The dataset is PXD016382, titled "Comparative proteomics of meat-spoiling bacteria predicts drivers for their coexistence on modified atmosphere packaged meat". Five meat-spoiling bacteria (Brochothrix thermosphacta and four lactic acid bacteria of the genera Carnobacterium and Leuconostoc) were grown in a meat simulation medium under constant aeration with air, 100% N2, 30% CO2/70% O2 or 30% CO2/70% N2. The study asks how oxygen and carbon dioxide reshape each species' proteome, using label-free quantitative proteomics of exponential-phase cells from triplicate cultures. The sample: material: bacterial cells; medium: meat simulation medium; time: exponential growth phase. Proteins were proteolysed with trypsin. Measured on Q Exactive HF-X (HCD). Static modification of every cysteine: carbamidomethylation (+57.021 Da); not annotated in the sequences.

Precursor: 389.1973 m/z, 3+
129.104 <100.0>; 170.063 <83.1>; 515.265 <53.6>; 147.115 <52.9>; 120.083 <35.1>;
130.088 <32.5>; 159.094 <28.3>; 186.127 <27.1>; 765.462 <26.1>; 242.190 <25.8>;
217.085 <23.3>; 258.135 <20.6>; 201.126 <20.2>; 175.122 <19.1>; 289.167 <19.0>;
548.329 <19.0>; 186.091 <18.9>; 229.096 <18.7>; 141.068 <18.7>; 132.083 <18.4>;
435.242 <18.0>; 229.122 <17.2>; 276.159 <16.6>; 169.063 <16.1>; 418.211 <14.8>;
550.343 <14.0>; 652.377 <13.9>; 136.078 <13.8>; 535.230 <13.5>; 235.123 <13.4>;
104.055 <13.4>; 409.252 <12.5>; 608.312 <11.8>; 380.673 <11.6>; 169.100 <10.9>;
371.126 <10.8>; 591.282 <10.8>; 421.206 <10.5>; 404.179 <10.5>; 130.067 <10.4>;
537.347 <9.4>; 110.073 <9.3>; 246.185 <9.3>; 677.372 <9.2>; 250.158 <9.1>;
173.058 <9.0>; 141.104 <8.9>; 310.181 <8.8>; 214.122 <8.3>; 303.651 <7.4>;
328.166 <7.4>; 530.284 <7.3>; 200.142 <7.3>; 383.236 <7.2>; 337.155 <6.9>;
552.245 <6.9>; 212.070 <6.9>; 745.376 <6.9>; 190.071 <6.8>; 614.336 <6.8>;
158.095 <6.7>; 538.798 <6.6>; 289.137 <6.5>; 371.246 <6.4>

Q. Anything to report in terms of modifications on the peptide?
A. No, none to report.

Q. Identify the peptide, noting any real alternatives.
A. WPHMVPENR
Confidence: secure

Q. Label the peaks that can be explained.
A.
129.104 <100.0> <unassigned>; 170.063 <83.1> <unassigned>; 515.265 <53.6> <y4>; 147.115 <52.9> <unassigned>; 120.083 <35.1> <unassigned>;
130.088 <32.5> <unassigned>; 159.094 <28.3> <W immonium>; 186.127 <27.1> <unassigned>; 765.462 <26.1> <unassigned>; 242.190 <25.8> <unassigned>;
217.085 <23.3> <unassigned>; 258.135 <20.6> <y4(2+)>; 201.126 <20.2> <unassigned>; 175.122 <19.1> <y1>; 289.167 <19.0> <y2>;
548.329 <19.0> <unassigned>; 186.091 <18.9> <unassigned>; 229.096 <18.7> <unassigned>; 141.068 <18.7> <unassigned>; 132.083 <18.4> <unassigned>;
435.242 <18.0> <unassigned>; 229.122 <17.2> <unassigned>; 276.159 <16.6> <unassigned>; 169.063 <16.1> <unassigned>; 418.211 <14.8> <y3>;
550.343 <14.0> <unassigned>; 652.377 <13.9> <unassigned>; 136.078 <13.8> <unassigned>; 535.230 <13.5> <unassigned>; 235.123 <13.4> <unassigned>;
104.055 <13.4> <M immonium>; 409.252 <12.5> <unassigned>; 608.312 <11.8> <unassigned>; 380.673 <11.6> <unassigned>; 169.100 <10.9> <unassigned>;
371.126 <10.8> <unassigned>; 591.282 <10.8> <unassigned>; 421.206 <10.5> <b3>; 404.179 <10.5> <unassigned>; 130.067 <10.4> <unassigned>;
537.347 <9.4> <unassigned>; 110.073 <9.3> <H immonium>; 246.185 <9.3> <unassigned>; 677.372 <9.2> <unassigned>; 250.158 <9.1> <unassigned>;
173.058 <9.0> <unassigned>; 141.104 <8.9> <unassigned>; 310.181 <8.8> <unassigned>; 214.122 <8.3> <unassigned>; 303.651 <7.4> <unassigned>;
328.166 <7.4> <unassigned>; 530.284 <7.3> <unassigned>; 200.142 <7.3> <unassigned>; 383.236 <7.2> <unassigned>; 337.155 <6.9> <unassigned>;
552.245 <6.9> <b4>; 212.070 <6.9> <unassigned>; 745.376 <6.9> <y6>; 190.071 <6.8> <unassigned>; 614.336 <6.8> <y5>;
158.095 <6.7> <y1-NH3>; 538.798 <6.6> <unassigned>; 289.137 <6.5> <unassigned>; 371.246 <6.4> <unassigned>
Another precursor seems to contribute: ANNVLDKYVK, charge 3, m/z 388.56; its peaks: 147.115 is y1, 186.091 is b2, 246.185 is y2, 409.252 is y3, 537.347 is y4, 652.377 is y5, 765.462 is y6